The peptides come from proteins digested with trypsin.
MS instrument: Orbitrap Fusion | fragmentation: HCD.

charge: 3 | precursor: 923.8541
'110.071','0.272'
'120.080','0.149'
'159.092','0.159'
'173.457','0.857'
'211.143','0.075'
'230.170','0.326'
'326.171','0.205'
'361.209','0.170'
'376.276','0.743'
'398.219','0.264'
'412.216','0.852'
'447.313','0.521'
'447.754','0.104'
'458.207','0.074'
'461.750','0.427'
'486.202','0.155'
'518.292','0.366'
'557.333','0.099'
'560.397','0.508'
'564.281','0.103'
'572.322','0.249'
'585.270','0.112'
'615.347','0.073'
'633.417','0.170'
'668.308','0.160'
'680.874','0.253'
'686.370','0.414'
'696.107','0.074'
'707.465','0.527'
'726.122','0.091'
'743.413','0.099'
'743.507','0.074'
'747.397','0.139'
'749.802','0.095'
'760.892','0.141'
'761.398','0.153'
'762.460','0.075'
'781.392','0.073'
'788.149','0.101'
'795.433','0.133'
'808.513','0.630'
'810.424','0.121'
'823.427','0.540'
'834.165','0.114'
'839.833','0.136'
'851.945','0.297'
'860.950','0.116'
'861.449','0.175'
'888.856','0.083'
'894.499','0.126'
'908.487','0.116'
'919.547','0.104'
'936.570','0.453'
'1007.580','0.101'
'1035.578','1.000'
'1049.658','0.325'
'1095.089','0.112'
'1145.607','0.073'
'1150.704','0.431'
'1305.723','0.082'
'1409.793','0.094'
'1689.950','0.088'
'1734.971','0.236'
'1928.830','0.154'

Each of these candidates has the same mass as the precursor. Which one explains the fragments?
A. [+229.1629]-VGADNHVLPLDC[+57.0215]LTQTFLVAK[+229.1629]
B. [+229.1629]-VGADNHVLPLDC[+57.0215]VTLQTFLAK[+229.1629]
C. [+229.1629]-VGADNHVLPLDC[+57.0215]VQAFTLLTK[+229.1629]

(B)

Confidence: 99%
Labelled peaks: 110.07 immonium H; 120.08 immonium F; 211.14 int LP; 230.17 cleaved tag; 326.17 int PLD; 376.28 y1; 412.22 b6 2+; 447.31 y2; 461.75 b7 2+; 486.20 int PLDC[+57.0215]; 518.29 b8 2+; 560.40 y3; 572.32 b4; 585.27 int PLDC[+57.0215]V; 680.87 b11 2+; 686.37 b5; 707.47 y4; 760.89 b12 2+; 761.40 b12 2+ M+1; 795.43 a6; 808.51 y5; 810.42 b13 2+; 823.43 b6; 851.95 b14-H2O 2+; 860.95 b14 2+; 861.45 b14 2+ M+1; 908.49 b15-H2O 2+; 919.55 y6-NH3; 936.57 y6; 1007.58 a8; 1035.58 b8; 1049.66 y7; 1150.70 y8; 1409.79 y10; 1734.97 y13